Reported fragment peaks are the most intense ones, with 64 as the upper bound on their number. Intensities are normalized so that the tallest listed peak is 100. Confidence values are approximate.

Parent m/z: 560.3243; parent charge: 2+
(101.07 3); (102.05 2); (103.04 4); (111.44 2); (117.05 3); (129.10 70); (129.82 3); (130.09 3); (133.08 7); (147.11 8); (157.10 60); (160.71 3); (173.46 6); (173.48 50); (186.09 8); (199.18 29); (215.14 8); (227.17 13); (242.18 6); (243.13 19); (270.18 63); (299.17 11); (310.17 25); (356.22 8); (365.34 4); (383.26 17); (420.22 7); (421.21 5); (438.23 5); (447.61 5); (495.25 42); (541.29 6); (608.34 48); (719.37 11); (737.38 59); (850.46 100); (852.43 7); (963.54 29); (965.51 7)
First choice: (+43.01)-LILELGQYK
How sure: strong, 90%
Formula: C52H86N12O15 | Calculated monoisotopic mass: 1118.6336 Da | Precursor error: +0.4 ppm | Matched intensity: 86% | Species: Labeo rohita | Observed mass: 1118.634 Da | Order not fixed by the main ion series: none
Peaks accounted for: 147.11 -> y1+; 310.17 -> y2+; 438.23 -> y3+; 495.25 -> y4+; 608.34 -> y5+; 737.38 -> y6+; 850.46 -> y7+; 963.54 -> y8+; 157.10 -> b1+; 270.18 -> b2+; 383.26 -> b3+; 130.09 -> y1-NH3+; 420.22 -> y3-H2O+; 421.21 -> y3-NH3+; 719.37 -> y6-H2O+; 129.10 -> a1+; 242.18 -> a2+; 186.09 -> internal-GQ; 199.18 -> internal-IL-CO; 215.14 -> internal-LE-CO; 227.17 -> internal-IL; 243.13 -> internal-LE; 299.17 -> internal-LGQ; 356.22 -> internal-ILE; 101.07 -> immonium Q; 102.05 -> immonium E

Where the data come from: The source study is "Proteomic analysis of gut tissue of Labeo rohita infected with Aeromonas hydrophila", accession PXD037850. Organism(s): Labeo rohita. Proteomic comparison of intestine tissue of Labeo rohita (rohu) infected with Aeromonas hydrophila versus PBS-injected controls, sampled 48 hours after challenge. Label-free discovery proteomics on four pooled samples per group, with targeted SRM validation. Sample details: material: intestine tissue; treatment: vehicle (PBS injection); time: 48 hours post infection. The sample was digested using trypsin. Fragmentation by HCD; spectra measured on Orbitrap Fusion.